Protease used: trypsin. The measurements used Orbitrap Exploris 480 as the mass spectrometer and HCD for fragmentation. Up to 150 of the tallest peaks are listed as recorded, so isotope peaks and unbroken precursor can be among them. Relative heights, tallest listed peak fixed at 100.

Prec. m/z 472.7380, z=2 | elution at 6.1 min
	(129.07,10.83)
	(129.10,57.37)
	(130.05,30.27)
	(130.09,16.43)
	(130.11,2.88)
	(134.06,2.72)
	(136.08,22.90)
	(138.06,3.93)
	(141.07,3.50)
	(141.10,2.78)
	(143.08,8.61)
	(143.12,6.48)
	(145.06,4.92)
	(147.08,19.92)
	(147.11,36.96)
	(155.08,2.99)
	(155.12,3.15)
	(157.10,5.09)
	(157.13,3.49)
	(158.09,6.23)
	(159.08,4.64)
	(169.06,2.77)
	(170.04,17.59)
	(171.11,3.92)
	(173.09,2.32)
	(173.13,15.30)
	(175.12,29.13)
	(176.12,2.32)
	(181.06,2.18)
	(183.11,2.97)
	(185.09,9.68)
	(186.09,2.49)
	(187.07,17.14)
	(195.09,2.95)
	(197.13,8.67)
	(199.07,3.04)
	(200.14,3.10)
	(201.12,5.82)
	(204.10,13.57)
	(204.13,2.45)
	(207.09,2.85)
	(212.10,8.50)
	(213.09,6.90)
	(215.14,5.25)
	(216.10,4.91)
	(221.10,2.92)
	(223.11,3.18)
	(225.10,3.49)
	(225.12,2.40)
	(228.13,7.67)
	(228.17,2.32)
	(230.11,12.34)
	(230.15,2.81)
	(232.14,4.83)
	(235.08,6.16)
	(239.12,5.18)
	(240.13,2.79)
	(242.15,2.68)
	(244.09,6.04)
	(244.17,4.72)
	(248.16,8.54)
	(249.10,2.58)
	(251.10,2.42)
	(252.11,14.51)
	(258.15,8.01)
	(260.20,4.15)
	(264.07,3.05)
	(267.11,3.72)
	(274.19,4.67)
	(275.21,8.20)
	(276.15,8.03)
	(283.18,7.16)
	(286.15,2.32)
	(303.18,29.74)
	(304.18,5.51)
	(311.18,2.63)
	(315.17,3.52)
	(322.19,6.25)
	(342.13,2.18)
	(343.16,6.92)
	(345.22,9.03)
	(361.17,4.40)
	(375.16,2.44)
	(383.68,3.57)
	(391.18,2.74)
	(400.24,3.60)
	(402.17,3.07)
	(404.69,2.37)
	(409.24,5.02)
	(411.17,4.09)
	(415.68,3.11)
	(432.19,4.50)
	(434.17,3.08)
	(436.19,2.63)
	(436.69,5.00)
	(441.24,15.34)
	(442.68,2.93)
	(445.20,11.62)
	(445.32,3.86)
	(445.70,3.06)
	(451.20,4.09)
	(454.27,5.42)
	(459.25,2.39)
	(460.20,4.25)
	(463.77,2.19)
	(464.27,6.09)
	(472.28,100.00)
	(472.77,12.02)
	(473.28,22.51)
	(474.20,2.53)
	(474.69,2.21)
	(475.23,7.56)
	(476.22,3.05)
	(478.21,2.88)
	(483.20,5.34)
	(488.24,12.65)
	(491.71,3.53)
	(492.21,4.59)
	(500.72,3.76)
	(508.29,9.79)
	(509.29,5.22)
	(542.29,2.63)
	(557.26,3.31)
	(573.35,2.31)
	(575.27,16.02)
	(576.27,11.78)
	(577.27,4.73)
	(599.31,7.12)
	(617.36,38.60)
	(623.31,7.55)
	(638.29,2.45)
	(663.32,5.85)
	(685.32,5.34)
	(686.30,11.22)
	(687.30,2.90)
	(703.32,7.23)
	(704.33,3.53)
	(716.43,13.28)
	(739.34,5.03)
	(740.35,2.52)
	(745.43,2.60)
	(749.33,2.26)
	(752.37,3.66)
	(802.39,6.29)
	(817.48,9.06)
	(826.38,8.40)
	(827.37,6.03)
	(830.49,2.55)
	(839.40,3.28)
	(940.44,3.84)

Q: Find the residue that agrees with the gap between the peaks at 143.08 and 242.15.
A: Subtraction gives 99.07, which matches the residue mass of valine (V) (99.07).

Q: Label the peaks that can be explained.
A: 129.10 is y1-H2O, 130.09 is y1-NH3, 130.11 is y1-H2O 13C, 143.08 is b2, 147.11 is y1, 242.15 is b3, 258.15 is y2-H2O, 276.15 is y2, 343.16 is y6-H2O++, 391.18 is y3, 488.24 is y4, 557.26 is y5-H2O, 575.27 is y5, 576.27 is y5 13C, 577.27 is y5 13C2, 686.30 is y6-NH3, 687.30 is y6-NH3 13C, 802.39 is y7

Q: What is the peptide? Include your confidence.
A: AAVQSPDEK (confidence 99%)

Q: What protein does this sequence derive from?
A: Ribonuclease TUDOR 1 (TSN1, Q8VZG7), residues 810 to 818; number of other genes with the same peptide: 2.